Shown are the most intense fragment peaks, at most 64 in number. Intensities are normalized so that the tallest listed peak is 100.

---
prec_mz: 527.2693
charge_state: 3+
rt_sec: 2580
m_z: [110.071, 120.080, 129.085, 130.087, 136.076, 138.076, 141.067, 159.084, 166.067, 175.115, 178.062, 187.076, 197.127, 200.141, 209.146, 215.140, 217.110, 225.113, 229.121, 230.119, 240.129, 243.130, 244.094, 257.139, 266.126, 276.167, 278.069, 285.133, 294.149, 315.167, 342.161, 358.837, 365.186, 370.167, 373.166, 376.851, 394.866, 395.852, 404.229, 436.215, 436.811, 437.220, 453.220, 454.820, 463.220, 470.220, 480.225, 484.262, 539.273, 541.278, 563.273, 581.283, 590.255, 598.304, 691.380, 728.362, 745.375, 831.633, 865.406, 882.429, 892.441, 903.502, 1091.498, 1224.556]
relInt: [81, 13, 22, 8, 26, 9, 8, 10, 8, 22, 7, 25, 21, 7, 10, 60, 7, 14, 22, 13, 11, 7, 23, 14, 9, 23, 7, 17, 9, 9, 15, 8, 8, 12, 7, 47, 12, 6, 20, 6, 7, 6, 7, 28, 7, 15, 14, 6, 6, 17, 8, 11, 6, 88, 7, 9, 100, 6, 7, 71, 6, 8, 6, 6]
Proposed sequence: ELLDAGVHFGHQTR
Probability: 99%
Elemental formula: C69H106N22O21; Calculated mass: 1578.7903 Da; Precursor error: -2.7 ppm; Matched intensity: 51%; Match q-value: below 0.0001; Protein match: Small ribosomal subunit protein uS2 (rpsB, Q8NP01); Organism: Corynebacterium glutamicum; Order taken from the database: E1-L2, L3-V7, T13-R14
Explained peaks: 110.07 [imm. H], 120.08 [imm. F], 215.14 [a_2], 243.13 [b_2], 244.09 [internal DAG], 257.14 [internal HF-CO], 266.13 [internal HQ], 276.17 [y_2], 285.13 [internal HF], 404.23 [y_3], 541.28 [y_4], 581.28 [b_6-H2O], 598.30 [y_5], 745.38 [y_6], 865.41 [y_7-NH3], 882.43 [y_7]

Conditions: In terms of species, the sample is from Corynebacterium glutamicum ATCC 13032. Recorded for this sample: strain: ATCC 13032; genotype: wild type; material: cells; medium: glucose minimal medium; time: late exponential phase; treatment: regular iron; dose: 36 µM iron. Proteins were subjected to digestion with trypsin. Instrument: TripleTOF 6600.